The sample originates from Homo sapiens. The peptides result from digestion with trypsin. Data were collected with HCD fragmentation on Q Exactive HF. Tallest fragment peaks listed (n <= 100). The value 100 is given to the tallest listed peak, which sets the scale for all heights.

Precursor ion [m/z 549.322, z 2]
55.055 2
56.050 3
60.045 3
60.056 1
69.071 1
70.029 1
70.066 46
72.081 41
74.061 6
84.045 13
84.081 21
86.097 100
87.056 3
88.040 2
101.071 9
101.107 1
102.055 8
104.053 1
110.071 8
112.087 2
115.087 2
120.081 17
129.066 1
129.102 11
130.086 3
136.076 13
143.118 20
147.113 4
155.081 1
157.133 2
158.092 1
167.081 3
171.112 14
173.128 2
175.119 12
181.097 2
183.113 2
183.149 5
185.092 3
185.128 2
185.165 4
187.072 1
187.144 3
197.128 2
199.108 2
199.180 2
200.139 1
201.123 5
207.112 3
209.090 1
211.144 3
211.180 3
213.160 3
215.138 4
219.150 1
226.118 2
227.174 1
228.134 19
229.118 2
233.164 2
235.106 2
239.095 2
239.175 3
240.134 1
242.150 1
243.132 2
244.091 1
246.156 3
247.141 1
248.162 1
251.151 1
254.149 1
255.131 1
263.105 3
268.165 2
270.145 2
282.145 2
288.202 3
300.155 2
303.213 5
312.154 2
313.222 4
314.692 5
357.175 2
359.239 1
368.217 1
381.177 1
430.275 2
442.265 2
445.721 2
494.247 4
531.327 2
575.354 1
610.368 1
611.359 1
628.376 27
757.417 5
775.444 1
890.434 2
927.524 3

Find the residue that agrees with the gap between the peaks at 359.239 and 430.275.
Gap of 71.036 observed, consistent with residue mass 71.037 for alanine (A).

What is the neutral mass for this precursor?
1096.629 Da. Working: subtract the proton mass 1.00728 from the m/z, then multiply by 2.

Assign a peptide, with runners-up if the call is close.
- GLGLEPTALAR: 0.99

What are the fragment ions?
70.066 = immonium P, 74.061 = immonium T, 84.045 = immonium E-H2O, 86.097 = immonium L/I, 102.055 = immonium E, 112.087 = immonium R-NH3, 143.118 = a2, 157.133 = int. AL-CO, 158.092 = y1-NH3, 171.112 = b2, 175.119 = y1, 181.097 = int. PT-H2O, 185.128 = int. AL, 199.108 = int. PT, 200.139 = a3, 215.138 = int. LE-CO, 228.134 = b3, 243.132 = int. LE, 246.156 = y2, 270.145 = int. PTA, 282.145 = int. GLE-H2O, 300.155 = int. GLE, 314.692 = y6 2+, 359.239 = y3, 430.275 = y4, 531.327 = y5, 610.368 = y6-H2O, 628.376 = y6, 757.417 = y7, 927.524 = y9

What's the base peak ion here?
The annotation at m/z 86.097 is immonium L/I, which stands for the immonium ion of leucine or isoleucine.